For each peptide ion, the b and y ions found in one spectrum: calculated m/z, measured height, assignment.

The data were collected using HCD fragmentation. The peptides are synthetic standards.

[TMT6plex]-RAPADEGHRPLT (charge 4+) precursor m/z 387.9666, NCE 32
120.066 17 y1+
193.639 8 b1++
229.158 4 b2++
233.150 2 y2+
312.185 10 y5++
313.203 6 b4++
340.696 7 y6++
355.188 3 b8+++
370.716 100 b5++
405.217 3 y7++
407.221 31 b9+++
435.238 24 b6++
439.572 17 b10+++
463.748 29 b7++
477.267 13 b11+++
486.303 16 y4+
532.278 10 b8++
546.775 2 y10++
623.362 7 y5+
680.384 3 y6+
740.425 3 b5+
924.453 1 y8+
926.489 3 b7+

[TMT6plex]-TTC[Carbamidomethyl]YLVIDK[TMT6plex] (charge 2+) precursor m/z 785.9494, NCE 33
331.218 15 b1+
376.276 100 y1+
491.303 28 y2+
592.296 13 b3+
604.387 41 y3+
703.455 36 y4+
755.360 48 b4+
816.539 17 y5+
868.444 59 b5+
967.512 53 b6+
979.603 11 y6+
1195.623 50 b8+
1240.681 13 y8+

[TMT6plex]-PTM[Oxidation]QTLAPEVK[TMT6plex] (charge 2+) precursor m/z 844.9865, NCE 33
327.223 1 b1+
376.276 53 y1+
428.271 19 b2+
475.344 35 y2+
575.306 5 b3+
604.387 3 y3+
701.440 100 y4+
703.365 6 b4+
772.477 38 y5+
885.561 15 y6+
917.496 11 b6+
986.608 10 y7+
988.534 18 b7+
1114.667 5 y8+
1214.629 3 b9+
1313.697 2 b10+

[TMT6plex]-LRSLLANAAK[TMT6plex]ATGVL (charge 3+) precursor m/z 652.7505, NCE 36
132.102 20 y1+
231.170 16 y2+
250.181 14 b2++
288.192 2 y3+
293.697 11 b3++
343.254 5 b1+
350.239 9 b4++
406.781 25 b5++
442.300 36 b6++
460.277 2 y5+
499.321 100 b7++
534.840 55 b8++
570.359 89 b9++
629.390 5 y11++
699.471 7 b4+
729.448 9 y13++
748.987 64 b10++
784.506 45 b11++
812.556 11 b5+
817.534 34 y6+
835.030 41 b12++
863.541 82 b13++
883.593 16 b6+
888.572 30 y7+
913.075 18 b14++
959.609 14 y8+
997.636 14 b7+
1068.673 5 b8+
1073.652 11 y9+
1139.710 9 b9+
1144.689 7 y10+

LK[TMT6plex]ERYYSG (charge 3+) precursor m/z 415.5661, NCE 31
163.071 47 y2+
378.750 67 b4++
460.282 50 b5++
471.349 9 b2+
541.813 100 b6++
566.303 21 y7++
585.329 37 b7++
600.392 6 b3+
645.299 6 y5+
774.342 21 y6+

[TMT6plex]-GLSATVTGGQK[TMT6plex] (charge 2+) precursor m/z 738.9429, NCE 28
287.192 33 b1+
376.276 52 y1+
400.276 68 b2+
487.308 48 b3+
504.334 13 y2+
558.345 50 b4+
561.356 20 y3+
618.377 67 y4+
659.393 57 b5+
719.425 100 y5+
758.461 63 b6+
818.493 34 y6+
859.509 30 b7+
916.530 13 b8+
919.541 38 y7+
973.552 10 b9+
990.578 26 y8+
1077.610 34 y9+
1101.610 15 b10+
1190.694 8 y10+

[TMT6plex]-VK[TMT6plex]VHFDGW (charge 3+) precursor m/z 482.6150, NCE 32
205.097 17 y1+
262.119 13 y2+
329.239 2 b1+
343.752 9 b2++
377.146 2 y3+
393.286 53 b3++
461.816 100 b4++
524.214 2 y4+
535.350 10 b5++
592.863 45 b6++
621.374 33 b7++
661.273 1 y5+
686.497 2 b2+
785.565 3 b3+

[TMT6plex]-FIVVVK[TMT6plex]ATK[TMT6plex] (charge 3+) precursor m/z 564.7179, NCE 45
376.276 32 y1+
377.239 100 b1+
453.313 8 y4++
477.323 33 y2+
490.323 83 b2+
502.847 12 y5++
548.361 49 y3+
552.381 14 y6++
572.897 9 b6++
589.391 81 b3+
601.915 12 y7++
608.415 5 b7++
658.458 7 y8++
688.460 55 b4+
787.528 24 b5+
905.618 14 y4+
1004.687 14 y5+
1103.755 9 y6+
1202.824 4 y7+